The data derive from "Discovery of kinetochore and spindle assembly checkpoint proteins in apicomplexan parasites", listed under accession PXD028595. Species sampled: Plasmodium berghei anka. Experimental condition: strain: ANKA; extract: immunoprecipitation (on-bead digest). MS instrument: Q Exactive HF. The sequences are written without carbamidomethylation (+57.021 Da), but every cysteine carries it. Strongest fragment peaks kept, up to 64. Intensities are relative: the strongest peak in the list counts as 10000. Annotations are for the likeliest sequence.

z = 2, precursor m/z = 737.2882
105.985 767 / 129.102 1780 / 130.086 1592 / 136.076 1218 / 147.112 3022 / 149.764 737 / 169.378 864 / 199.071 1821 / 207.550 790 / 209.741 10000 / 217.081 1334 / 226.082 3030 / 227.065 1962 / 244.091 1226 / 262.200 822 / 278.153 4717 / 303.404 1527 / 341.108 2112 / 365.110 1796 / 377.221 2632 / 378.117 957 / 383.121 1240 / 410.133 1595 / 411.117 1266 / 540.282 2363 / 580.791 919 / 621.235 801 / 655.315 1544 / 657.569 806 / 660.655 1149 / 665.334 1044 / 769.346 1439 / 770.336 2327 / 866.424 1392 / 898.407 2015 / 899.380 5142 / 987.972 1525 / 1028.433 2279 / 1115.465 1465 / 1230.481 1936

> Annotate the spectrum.
147.112 y1
278.153 y2
377.221 y3
540.282 y4
655.315 y5
770.336 y6
899.380 y7
1028.433 y8
1115.465 y9
1230.481 y10
244.091 b2
129.102 y1-H2O
130.086 y1-NH3
226.082 b2-H2O
227.065 b2-NH3
341.108 b3-H2O
199.071 SE-H2O internal
217.081 SE internal
136.076 immonium Y

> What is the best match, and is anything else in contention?
  ENDSEEN[+0.9840]DYVMK, probability 99%

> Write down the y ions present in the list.
y1, y2, y3, y4, y5, y6, y7, y8, y9 and y10.